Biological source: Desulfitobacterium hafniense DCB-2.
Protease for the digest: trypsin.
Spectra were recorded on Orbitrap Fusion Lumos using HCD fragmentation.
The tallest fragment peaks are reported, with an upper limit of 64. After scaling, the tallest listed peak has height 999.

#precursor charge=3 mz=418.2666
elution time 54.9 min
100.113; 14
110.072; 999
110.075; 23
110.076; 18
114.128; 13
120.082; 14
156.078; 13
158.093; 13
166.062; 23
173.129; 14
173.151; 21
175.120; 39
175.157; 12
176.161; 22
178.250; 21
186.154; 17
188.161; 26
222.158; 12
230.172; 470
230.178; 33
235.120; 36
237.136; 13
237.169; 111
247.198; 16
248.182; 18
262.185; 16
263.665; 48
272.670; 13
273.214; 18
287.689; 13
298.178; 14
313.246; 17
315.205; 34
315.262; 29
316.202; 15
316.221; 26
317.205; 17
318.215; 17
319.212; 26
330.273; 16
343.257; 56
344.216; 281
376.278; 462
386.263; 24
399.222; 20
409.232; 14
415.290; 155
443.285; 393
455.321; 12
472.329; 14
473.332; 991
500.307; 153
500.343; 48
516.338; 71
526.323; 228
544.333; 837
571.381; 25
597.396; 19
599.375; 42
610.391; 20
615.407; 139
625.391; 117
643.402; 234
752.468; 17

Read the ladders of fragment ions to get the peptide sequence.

Precursor at m/z 418.2666 and 3+, hence neutral mass 1251.778 Da.

The y series goes from the C-terminus, and its starting value is water plus a proton (19.018):
y1 376.278: +357.260 = K(+229.16)
y2 473.332: +97.054 = P
y3 610.391: +137.059 = H
Delta (MH+ - last y): 642.39 = an unassigned stretch

b fragments, read from the N-terminus, starting with one proton (1.007):
b1 344.216: +343.209 = N with the terminal +229.16
b2 443.285: +99.069 = V
b3 544.333: +101.048 = T
b4 643.402: +99.069 = V
Taking water and the last b ion from MH+ leaves 591.37 = an unassigned stretch

So the match is (tmt)-NVTVHPK(tmt), and its mass works out to 1251.771 Da.

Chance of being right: 99%
Peaks accounted for:
* 110.07 = immonium H
* 230.17 = cleaved tag
* 235.12 = internal-HP
* 237.14 = internal-VH
* 237.17 = y2^2
* 316.22 = a1
* 344.22 = b1
* 376.28 = y1
* 415.29 = a2
* 443.29 = b2
* 455.32 = y2-18
* 473.33 = y2
* 516.34 = a3
* 526.32 = b3-18
* 544.33 = b3
* 610.39 = y3
* 615.41 = a4
* 625.39 = b4-18
* 643.40 = b4